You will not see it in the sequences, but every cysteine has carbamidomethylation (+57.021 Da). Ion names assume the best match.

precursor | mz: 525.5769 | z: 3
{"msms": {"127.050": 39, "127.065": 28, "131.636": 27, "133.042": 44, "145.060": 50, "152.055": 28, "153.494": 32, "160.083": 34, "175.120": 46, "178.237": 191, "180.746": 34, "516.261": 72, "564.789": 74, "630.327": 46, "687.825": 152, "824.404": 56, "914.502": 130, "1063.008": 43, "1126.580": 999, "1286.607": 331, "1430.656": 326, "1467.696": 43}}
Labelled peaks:
- y1 +R, 175.120
- y7, 914.502
- y9 +PD, 1126.580
- y10 +C, 1286.607
- y12 +GS, 1430.656
- b2 +GS, 145.060
- b2-18, 127.050
- immonium C(cam), 133.042
Peptide call: GSGSCPDCNVPLRR
Match probability: 90%
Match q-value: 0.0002
Neutral mass: 1573.709 Da

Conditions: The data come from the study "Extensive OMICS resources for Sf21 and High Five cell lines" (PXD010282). The study covers Spodoptera frugiperda and Trichoplusia ni. The peptides result from digestion with trypsin. Where isotope peaks gave a fragment's charge, it was converted to its singly charged m/z.